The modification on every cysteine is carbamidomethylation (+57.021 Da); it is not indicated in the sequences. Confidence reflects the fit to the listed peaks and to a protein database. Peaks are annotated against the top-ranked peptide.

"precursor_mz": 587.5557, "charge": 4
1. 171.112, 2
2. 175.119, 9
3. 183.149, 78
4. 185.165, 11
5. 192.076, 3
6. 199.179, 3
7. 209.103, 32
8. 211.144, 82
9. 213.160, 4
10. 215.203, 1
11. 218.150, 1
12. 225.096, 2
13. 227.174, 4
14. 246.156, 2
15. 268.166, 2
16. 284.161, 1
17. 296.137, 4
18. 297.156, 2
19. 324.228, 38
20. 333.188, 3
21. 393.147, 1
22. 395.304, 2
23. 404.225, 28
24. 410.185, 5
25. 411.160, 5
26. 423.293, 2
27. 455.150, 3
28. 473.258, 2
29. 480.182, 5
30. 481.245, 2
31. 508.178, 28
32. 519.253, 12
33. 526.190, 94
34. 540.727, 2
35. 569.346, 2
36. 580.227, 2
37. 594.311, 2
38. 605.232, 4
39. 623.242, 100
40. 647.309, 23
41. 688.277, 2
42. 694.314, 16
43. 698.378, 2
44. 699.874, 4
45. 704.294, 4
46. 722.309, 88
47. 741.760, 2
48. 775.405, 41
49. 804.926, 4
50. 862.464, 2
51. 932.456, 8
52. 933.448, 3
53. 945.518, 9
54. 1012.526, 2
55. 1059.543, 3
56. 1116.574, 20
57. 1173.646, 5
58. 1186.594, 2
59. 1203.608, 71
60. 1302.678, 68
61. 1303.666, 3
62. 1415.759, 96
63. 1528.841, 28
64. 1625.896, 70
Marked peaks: 175.12 y1, 246.16 y2, 333.19 y3, 404.23 y4, 519.25 y5, 647.31 y6, 775.41 y7, 945.52 y9, 473.26 y9 2+, 1116.57 y11, 1203.61 y12, 1302.68 y13, 1415.76 y14, 1528.84 y15, 1625.90 y16, 209.10 b2, 296.14 b3, 411.16 b4, 526.19 b5, 623.24 b6, 722.31 b7, 410.19 b8 2+, 699.87 y14-NH3 2+, 393.15 b4-H2O, 508.18 b5-H2O, 605.23 b6-H2O, 704.29 b7-H2O, 694.31 a7, 171.11 int GI, 183.15 int PL-CO, 185.17 int LV-CO, 199.18 int LL-CO, 211.14 int PL, 213.16 int LV, 227.17 int LL, 324.23 int PLL, 423.29 int VPLL, 455.15 int HSDD
Peptide candidates:
* AHSDDPVPLLVSGNGIKQDASAR (prob. 0.98)
PTMs: none | Chemical formula: C99H163N31O35 | Calculated mass: 2346.1928 Da | Share of listed intensity explained: 94% | Backbone bonds with an ion: 19 of 22 | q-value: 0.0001 | Source protein: 2,3-bisphosphoglycerate-independent phosphoglycerate mutase (apgM, A0A060HI05) | Order not fixed by the main ion series: A1-H2, G13-N14, G15-I16

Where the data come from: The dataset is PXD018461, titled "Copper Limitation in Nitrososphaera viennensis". The sample was sourced from Nitrososphaera viennensis EN76. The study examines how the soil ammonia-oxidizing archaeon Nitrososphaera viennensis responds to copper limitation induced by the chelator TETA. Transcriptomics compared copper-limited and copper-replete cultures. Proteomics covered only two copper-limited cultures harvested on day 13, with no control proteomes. Recorded for this sample: strain: EN76; material: cells; treatment: copper limitation (TETA chelator); time: 13 days; extract: TRIzol protein extract. Peptides were produced with trypsin as the protease. Mass spectrometer: Q Exactive Plus. Note that fragments of known charge are reported as if singly charged.